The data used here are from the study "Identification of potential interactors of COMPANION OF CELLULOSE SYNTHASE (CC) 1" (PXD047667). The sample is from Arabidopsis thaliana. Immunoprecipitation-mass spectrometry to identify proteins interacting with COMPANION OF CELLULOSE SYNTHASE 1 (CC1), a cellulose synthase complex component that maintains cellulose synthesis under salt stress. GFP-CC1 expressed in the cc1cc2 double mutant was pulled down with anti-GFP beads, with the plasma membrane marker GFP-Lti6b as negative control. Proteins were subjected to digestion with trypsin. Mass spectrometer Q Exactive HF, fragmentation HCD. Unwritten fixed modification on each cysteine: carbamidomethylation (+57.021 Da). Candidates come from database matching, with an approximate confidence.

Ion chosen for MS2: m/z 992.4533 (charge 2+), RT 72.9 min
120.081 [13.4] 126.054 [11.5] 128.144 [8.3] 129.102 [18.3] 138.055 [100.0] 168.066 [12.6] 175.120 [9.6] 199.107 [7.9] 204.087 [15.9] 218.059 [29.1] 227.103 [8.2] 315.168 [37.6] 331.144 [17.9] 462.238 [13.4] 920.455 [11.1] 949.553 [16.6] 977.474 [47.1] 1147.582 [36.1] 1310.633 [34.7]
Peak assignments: 175.120 [y1 +R], 920.455 [y7], 977.474 [y8 +G], 1147.582 [y10 +GL], 1310.633 [y11 +Y], 218.059 [b2 +CG], 331.144 [b3 +I]
Putative peptide: CGIDEVYGLGPLNEYER - 90%
Mods: only the fixed ones
Molecular formula: C86H130N22O30S
Calculated monoisotopic mass: 1982.9044 Da
Intensity explained: 41%
Bonds covered: 7 of 16
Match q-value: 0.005
Source protein: Malate dehydrogenase 1, peroxisomal (PMDH1, O82399)
Measured neutral mass: 1982.892 Da